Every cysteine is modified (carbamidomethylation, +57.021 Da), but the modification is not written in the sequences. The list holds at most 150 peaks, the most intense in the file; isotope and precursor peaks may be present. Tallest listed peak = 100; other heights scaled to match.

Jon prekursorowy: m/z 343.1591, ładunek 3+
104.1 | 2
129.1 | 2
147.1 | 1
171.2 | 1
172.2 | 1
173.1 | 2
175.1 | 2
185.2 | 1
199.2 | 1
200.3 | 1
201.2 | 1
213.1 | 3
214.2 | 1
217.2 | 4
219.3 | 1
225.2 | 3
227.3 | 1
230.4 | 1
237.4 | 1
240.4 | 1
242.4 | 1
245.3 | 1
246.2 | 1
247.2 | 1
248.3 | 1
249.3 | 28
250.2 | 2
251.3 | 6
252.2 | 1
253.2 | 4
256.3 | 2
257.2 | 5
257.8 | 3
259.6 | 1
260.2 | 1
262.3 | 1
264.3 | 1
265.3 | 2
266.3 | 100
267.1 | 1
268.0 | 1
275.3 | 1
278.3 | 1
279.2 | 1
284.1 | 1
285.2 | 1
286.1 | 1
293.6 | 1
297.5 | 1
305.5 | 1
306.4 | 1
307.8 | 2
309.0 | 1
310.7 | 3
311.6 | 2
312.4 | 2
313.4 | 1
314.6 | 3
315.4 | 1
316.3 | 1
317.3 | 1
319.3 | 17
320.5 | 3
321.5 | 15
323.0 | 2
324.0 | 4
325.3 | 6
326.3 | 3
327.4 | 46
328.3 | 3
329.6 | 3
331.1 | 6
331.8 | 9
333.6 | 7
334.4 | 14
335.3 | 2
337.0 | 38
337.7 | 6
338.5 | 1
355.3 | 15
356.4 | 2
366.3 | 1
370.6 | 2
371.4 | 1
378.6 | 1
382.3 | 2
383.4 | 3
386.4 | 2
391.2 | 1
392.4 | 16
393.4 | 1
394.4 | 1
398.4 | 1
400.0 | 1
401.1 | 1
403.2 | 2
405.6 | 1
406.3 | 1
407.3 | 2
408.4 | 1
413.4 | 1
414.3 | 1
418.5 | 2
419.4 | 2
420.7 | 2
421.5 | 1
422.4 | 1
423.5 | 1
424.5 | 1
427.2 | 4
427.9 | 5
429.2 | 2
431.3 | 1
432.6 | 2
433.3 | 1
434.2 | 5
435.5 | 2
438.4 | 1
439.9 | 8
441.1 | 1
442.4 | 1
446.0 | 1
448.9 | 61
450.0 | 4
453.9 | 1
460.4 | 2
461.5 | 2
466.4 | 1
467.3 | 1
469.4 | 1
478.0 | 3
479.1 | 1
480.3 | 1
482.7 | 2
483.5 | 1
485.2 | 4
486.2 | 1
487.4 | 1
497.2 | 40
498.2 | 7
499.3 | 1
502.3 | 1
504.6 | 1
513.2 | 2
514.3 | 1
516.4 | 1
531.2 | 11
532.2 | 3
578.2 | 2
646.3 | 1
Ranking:
1) MIHDPDGSR (almost certain)
PTMs: none | Formula: C41H66N14O15S | Theoretical neutral mass: 1026.4553 Da | Mass error: +0.2 ppm | Cleavages seen: 6 of 8 | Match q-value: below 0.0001 | Precursor neutral mass: 1026.455 Da | Order taken from the database: H3-D4, G7-S8
Matched peaks:
175.1 → y1
217.2 → a2
249.3 → b4++
266.3 → y5++
319.3 → y3
355.3 → b6++
392.4 → y7++
434.2 → y4
439.9 → y8-H2O++
448.9 → y8++
497.2 → b4
498.2 → b4 13C
531.2 → y5
532.2 → y5 13C

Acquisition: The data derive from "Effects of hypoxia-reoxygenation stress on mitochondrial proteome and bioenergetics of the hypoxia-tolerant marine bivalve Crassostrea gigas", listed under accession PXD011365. The sample comes from Magallana gigas. Sample conditions: material: gill mitochondria; extract: phosphoprotein-enriched mitochondrial proteins. Protease used: trypsin. Fragment m/z values are accurate only to about 0.5.